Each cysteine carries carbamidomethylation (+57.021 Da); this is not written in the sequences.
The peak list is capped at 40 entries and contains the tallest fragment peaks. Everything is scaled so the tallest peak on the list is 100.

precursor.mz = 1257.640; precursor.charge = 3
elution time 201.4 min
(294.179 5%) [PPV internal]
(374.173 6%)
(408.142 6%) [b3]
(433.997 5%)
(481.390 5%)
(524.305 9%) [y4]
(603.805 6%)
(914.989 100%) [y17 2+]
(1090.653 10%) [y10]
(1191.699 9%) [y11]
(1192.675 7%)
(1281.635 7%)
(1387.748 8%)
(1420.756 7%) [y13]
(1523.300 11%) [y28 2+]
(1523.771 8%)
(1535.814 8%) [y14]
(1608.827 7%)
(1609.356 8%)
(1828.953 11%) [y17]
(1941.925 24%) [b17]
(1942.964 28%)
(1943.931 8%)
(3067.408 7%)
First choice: EDYFGITNLVEHPAQLNPPVDNDTPVTLGVYLTK isolated at M+1 (60%)

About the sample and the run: The analysed material came from Homo sapiens. Experimental condition: material: cultured cells; medium: RPMI 1640 with 10% fetal calf serum. The digesting enzyme was trypsin. Fragmentation was done with HCD.